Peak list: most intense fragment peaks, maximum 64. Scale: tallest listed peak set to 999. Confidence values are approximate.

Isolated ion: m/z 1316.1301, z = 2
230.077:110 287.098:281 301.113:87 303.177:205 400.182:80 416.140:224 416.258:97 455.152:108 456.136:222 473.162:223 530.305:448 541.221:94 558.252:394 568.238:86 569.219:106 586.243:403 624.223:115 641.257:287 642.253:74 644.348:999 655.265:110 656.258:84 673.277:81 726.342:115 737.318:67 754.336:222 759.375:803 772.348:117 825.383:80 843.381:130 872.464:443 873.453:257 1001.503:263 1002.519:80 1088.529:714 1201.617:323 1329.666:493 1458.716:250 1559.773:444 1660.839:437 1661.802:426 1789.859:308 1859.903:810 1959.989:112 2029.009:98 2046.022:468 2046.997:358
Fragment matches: y2 +QR at 303.177, y3 +L at 416.258, y4 +N at 530.305, y5 +N at 644.348, y6 +N(deam) at 759.375, y7 +I at 872.464, y8 +E at 1001.503, y9 +S at 1088.529, y10 +L at 1201.617, y12 +GA at 1329.666, y13 +E at 1458.716, y14 +T at 1559.773, y17 +AQT at 1859.903, y19 +SV at 2046.022, b3 +NAN(deam) at 301.113, b4 +D at 416.140, b5 +G at 473.162, b6 +I at 586.243, b7 +S at 673.277, b8 +V at 772.348, b9 +A at 843.381, y19-NH3 at 2029.009, b5-H2O at 455.152, b5-NH3 at 456.136, b6-H2O at 568.238, b6-NH3 at 569.219, b7-H2O at 655.265, b7-NH3 at 656.258, b8-H2O at 754.336, b9-H2O at 825.383, a6 at 558.252, int N(deam)N at 230.077
ID: NAN(deam)DGISVAQTTEGALSEIN(deam)NNLQR - low, 45% or N(deam)ANDGISVAQTTEGALSEIN(deam)NNLQR - low, 40% or NAN(deam)DGISVAQTTEGALSEINN(deam)NLQR - very low, 5% or N(deam)ANDGISVAQTTEGALSEINN(deam)NLQR - very low, 5%
Positional isomers that this scan does not fully resolve.
Protein match: Flagellin (fliC, P04949)
Species: Escherichia coli
Measured neutral mass: 2630.246 Da

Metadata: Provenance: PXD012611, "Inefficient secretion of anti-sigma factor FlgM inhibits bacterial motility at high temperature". The biological source of the sample is Escherichia coli. The sample: run type: fraction series; material: cells; pool: peptides of all growth temperatures (37°C and 42°C); extract: high pH reversed-phase peptide fraction. enzyme=trypsin. Acquired on Q Exactive.